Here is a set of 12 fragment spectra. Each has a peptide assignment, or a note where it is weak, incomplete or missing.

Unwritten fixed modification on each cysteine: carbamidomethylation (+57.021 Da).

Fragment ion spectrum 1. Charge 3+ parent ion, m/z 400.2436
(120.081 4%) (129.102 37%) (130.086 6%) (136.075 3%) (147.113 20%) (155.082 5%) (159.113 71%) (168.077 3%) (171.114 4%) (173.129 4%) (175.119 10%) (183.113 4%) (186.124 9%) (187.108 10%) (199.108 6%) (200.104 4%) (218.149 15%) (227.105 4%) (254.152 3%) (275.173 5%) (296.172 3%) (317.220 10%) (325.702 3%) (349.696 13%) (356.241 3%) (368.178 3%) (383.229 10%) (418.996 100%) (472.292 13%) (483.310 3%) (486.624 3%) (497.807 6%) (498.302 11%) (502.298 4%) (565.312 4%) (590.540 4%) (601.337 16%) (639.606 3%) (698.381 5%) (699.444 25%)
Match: RAGRAWAILGK
Match probability: 60%
Precursor neutral mass: 1197.709 Da
Interpreted peaks: y_1-H2O 129.102, y_1-NH3 130.086, y_1 147.113, y_3 2+ 159.113, y_2-H2O 186.124, y_2-NH3 187.108, y_3 317.220, b_6 2+ 349.696, b_9 2+ 498.302, b_6 698.381

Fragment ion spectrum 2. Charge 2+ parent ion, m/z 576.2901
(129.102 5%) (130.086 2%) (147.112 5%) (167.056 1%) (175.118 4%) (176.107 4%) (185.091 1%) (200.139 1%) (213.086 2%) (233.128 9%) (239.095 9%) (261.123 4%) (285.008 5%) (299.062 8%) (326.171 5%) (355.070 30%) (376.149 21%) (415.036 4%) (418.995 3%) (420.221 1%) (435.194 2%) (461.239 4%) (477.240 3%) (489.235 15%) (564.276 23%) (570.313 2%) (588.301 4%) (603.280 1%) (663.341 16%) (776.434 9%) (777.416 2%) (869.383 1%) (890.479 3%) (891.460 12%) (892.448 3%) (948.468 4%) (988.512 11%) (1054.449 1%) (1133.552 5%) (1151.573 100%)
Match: YPIDVYPER
Match probability: 70%
Could also be: YPDIVYPER (10%)
Precursor neutral mass: 1150.566 Da
Interpreted peaks (best match): y_1 175.118, a_2 233.128, b_2 261.123, internal PID 326.171, a_4 461.239, b_4 489.235, y_4 564.276, b_5 588.301, y_5 663.341, y_7 891.460, y_8 988.512, prec 1151.573

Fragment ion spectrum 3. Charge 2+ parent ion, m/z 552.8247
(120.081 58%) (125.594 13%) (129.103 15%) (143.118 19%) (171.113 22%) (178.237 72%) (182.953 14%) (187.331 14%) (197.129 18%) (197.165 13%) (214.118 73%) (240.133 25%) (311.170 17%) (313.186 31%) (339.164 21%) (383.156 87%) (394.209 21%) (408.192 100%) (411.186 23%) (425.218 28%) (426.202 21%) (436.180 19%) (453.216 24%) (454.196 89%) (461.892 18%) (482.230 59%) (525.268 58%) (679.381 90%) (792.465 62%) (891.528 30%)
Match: none found
Precursor neutral mass: 1103.635 Da

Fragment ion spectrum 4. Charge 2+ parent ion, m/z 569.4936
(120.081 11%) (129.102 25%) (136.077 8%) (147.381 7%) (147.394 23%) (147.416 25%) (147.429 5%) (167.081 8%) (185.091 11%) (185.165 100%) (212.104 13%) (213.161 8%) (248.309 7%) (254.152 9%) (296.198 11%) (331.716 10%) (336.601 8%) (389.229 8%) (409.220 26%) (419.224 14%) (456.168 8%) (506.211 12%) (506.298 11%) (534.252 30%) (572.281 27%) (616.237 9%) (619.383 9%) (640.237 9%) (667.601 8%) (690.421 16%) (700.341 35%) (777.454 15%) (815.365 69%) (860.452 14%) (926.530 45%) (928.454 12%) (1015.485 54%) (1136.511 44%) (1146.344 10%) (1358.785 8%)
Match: unassigned
Precursor neutral mass: 1136.973 Da

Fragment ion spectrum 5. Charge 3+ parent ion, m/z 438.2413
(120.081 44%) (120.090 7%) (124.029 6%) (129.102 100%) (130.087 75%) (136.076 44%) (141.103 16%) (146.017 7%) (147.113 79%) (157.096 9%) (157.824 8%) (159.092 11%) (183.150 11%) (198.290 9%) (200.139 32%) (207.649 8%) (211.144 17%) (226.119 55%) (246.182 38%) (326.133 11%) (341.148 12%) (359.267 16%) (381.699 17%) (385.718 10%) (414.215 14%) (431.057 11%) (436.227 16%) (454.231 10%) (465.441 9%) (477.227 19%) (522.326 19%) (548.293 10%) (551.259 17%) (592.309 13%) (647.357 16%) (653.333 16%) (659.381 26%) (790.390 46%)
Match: no peptide assigned
Precursor neutral mass: 1311.702 Da

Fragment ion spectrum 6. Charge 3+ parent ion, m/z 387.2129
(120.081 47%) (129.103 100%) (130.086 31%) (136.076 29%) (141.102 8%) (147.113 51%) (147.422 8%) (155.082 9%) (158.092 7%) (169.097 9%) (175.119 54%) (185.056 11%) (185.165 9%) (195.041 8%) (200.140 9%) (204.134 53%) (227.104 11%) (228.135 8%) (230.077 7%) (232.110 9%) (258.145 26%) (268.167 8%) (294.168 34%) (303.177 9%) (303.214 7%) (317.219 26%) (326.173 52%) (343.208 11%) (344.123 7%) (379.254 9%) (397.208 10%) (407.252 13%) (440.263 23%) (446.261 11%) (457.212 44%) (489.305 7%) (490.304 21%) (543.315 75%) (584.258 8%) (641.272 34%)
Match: no reliable match
Precursor neutral mass: 1158.617 Da

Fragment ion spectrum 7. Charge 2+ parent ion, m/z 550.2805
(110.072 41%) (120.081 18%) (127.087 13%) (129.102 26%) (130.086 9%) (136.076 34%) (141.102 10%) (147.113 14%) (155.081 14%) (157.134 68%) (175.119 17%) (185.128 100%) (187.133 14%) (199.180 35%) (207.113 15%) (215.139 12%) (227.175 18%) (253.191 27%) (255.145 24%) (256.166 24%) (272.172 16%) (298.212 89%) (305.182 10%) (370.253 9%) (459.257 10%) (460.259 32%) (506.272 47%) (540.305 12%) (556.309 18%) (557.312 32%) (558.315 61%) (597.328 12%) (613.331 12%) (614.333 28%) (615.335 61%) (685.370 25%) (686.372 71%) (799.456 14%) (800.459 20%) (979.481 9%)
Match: unassigned
Precursor neutral mass: 1098.546 Da

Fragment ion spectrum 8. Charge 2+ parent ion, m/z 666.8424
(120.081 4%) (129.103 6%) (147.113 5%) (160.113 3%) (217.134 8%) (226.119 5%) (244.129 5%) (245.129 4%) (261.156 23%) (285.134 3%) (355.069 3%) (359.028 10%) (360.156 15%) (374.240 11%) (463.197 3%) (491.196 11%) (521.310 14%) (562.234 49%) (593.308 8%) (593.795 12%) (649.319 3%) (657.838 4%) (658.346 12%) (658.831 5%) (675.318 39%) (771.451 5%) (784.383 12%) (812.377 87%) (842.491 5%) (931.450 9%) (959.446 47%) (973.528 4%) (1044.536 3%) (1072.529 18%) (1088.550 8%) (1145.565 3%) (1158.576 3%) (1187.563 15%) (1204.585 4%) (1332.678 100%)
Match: no confident match
Precursor neutral mass: 1331.670 Da

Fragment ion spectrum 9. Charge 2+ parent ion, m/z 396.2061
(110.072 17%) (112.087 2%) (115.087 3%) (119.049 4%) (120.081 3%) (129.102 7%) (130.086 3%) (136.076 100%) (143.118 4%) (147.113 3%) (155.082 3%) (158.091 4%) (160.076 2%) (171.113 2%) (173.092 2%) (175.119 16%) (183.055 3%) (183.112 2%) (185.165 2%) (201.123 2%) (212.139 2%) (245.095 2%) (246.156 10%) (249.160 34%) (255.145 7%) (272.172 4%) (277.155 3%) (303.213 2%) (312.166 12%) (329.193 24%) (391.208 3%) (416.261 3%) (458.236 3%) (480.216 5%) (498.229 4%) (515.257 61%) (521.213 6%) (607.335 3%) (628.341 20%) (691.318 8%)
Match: YLGEGPR
Match probability: 98%
Molecular formula: C35H54N10O11
Mass error: +0.4 ppm
Bonds covered: 6 of 6
Precursor neutral mass: 790.398 Da
Interpreted peaks: imm R-NH3 112.087, imm Y 136.076, internal LG-CO 143.118, internal GP 155.082, y_1-NH3 158.091, internal LG 171.113, y_1 175.119, a_2 249.160, y_2-NH3 255.145, y_2 272.172, b_2 277.155, y_3-NH3 312.166, y_3 329.193, y_4 458.236, y_5-NH3 498.229, y_5 515.257, y_6 628.341

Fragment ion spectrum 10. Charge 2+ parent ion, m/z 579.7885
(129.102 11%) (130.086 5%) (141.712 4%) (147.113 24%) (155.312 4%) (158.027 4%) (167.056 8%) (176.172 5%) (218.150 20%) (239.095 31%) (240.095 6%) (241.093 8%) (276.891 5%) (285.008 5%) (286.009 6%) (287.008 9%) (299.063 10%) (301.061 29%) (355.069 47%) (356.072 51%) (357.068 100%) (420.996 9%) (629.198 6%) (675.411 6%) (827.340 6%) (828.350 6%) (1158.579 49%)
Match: unassigned
Precursor neutral mass: 1157.562 Da

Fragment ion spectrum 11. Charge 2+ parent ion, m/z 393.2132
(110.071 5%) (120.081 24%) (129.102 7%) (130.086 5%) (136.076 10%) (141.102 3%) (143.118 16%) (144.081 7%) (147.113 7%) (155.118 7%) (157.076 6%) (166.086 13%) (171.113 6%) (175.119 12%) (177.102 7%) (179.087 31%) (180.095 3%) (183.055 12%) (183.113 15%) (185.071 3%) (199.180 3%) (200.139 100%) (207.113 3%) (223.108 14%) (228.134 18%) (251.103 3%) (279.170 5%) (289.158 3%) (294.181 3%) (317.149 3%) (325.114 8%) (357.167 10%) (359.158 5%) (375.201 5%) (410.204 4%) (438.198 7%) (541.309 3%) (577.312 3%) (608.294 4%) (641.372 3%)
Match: unknown
Precursor neutral mass: 784.412 Da

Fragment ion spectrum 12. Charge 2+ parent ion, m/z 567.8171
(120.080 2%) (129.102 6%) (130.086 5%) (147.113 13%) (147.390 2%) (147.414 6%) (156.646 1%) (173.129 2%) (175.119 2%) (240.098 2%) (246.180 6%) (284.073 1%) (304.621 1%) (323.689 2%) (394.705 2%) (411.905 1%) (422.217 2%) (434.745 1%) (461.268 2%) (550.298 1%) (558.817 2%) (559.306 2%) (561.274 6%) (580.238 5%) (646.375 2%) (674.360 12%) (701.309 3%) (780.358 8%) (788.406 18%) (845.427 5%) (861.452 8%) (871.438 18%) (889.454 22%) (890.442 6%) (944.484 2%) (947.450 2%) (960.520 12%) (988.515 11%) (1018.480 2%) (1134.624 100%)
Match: GREAFINTVK
Match probability: 85%
Molecular formula: C50H83N15O15
Mass error: +0.3 ppm
Bonds covered: 5 of 9
Precursor neutral mass: 1133.620 Da
Interpreted peaks: imm F 120.080, y_1-H2O 129.102, y_1-NH3 130.086, y_1 147.113, y_2 246.180, b_7 2+ 394.705, y_4 461.268, prec-H2O 2+ 558.817, prec-NH3 2+ 559.306, b_5 561.274, b_6 674.360, b_7 788.406, a_8 861.452, b_8-H2O 871.438, b_8 889.454, a_9 960.520, b_9 988.515, prec 1134.624

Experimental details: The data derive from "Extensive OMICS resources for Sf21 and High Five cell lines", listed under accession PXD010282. Species in the dataset: Spodoptera frugiperda and Trichoplusia ni. Digestion: trypsin. Note that fragments of known charge are reported as if singly charged.